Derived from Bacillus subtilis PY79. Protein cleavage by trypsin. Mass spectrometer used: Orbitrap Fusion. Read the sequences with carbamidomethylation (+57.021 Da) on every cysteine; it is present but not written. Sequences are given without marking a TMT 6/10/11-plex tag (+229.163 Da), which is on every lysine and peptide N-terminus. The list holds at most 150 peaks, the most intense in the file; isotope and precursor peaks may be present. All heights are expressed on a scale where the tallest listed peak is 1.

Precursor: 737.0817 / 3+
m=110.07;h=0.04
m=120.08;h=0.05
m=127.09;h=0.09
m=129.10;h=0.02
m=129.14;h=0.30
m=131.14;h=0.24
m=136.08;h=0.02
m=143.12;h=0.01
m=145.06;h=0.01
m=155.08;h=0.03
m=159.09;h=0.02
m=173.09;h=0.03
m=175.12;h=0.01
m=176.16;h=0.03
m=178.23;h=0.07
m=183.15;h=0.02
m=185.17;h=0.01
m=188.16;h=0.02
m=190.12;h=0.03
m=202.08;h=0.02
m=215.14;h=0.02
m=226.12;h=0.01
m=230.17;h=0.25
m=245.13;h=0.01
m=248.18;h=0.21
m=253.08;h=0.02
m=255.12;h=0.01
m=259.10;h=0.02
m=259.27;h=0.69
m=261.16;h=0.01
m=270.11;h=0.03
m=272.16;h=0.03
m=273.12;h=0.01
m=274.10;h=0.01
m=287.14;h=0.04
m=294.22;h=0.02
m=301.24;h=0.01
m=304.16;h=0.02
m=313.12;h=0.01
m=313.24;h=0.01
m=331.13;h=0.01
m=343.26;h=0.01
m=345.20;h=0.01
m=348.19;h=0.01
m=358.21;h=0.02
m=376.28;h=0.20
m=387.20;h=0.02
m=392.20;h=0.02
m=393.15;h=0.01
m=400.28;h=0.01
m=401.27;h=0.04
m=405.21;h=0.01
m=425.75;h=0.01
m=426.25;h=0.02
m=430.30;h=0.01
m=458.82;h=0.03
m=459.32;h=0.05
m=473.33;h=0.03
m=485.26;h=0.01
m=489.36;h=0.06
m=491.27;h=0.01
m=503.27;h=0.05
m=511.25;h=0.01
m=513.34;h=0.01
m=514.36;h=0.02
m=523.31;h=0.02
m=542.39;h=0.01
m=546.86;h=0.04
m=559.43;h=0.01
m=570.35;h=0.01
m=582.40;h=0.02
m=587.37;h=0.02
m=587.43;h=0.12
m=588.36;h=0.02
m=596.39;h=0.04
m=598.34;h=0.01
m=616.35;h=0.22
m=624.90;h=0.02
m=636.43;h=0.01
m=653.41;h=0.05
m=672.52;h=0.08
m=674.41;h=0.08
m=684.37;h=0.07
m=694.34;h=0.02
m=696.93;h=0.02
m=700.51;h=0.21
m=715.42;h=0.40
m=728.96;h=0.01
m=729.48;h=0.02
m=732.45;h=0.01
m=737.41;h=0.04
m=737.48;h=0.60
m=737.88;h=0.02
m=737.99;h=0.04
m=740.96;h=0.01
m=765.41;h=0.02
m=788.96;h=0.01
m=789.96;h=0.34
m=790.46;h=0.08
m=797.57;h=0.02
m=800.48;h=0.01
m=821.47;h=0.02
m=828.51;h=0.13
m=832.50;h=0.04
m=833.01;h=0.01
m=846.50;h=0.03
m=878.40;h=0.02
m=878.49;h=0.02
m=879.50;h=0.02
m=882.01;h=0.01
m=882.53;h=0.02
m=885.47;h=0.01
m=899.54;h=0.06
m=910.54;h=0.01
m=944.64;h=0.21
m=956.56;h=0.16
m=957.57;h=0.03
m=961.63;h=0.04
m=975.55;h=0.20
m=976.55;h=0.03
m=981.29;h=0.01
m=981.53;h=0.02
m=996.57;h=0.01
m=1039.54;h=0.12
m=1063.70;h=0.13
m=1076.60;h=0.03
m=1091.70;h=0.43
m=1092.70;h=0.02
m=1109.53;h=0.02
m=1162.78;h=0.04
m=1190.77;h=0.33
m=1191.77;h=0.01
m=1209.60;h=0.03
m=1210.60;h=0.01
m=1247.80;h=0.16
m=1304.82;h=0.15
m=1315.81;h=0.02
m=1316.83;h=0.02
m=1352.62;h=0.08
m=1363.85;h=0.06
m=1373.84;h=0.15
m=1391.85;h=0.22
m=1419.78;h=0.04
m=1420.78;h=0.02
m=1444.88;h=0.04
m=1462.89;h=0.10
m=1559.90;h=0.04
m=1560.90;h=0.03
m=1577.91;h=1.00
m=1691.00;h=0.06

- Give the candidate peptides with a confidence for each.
  DASLVIAGITPGFSQM[Oxidation]K
How sure: very high, 99%

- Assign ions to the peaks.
  y1 +K at 376.28, y2 +M[Oxidation] at 523.31, y5 +FSQ at 885.47, y7 +PG at 1039.54, b1 +D at 345.20, b3 +AS at 503.27, b4 +L at 616.35, b5 +V at 715.42, b6 +I at 828.51, b7 +A at 899.54, b8 +G at 956.56, y3-CH4SO at 587.37, y4-CH4SO at 674.41, y5-CH4SO at 821.47, y7-CH4SO at 975.55, y8-CH4SO at 1076.60, b3-H2O at 485.26, b4-H2O at 598.34, a4 at 588.36, imm F at 120.08, tag ion at 230.17, reporter at 129.14, reporter at 131.14, b8 iso1 at 957.57, y7-CH4SO iso1 at 976.55

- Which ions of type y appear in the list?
  y1, y2, y5 and y7.

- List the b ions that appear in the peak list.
  b1, b3, b4, b5, b6, b7 and b8.

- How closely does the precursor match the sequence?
  Theoretical m/z 737.0816; mass error +0.1 ppm.